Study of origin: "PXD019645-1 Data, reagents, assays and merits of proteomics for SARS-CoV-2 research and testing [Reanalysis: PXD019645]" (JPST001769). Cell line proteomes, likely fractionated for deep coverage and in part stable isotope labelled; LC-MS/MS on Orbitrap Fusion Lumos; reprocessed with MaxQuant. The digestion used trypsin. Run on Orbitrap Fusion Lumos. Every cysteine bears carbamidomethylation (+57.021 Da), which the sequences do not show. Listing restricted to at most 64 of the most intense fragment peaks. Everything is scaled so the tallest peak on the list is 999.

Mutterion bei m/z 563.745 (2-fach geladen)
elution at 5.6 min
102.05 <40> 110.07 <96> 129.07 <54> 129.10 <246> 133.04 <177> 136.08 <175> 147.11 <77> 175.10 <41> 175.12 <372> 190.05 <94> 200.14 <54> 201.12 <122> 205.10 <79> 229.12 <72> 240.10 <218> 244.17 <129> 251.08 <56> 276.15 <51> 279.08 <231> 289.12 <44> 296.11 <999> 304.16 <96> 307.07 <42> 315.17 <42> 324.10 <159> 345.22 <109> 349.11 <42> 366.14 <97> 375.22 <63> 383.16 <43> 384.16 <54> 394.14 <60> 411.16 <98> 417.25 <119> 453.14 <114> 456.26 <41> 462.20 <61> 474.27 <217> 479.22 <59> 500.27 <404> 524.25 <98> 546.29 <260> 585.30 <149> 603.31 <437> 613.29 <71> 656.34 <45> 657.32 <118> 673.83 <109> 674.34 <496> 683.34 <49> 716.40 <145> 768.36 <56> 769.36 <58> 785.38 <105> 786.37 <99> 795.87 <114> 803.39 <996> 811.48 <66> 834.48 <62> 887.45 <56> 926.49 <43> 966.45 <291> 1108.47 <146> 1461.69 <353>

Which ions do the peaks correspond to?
{"296.11": "a2", "803.39": "y6", "674.34": "y5", "175.12": "y1", "966.45": "y7", "546.29": "y4", "133.04": "a1", "136.08": "immonium Y", "324.10": "b2", "417.25": "y3", "657.32": "y5-NH3", "453.14": "b3", "785.38": "y6-H2O", "786.37": "y6-NH3", "304.16": "y2", "656.34": "y5-H2O", "102.05": "immonium E"}

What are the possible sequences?
CYEQELER - secure

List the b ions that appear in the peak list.
b2 and b3.

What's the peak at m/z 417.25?
m/z 417.25 corresponds to y3, i.e. the last 3 residues (LER), charge 1+.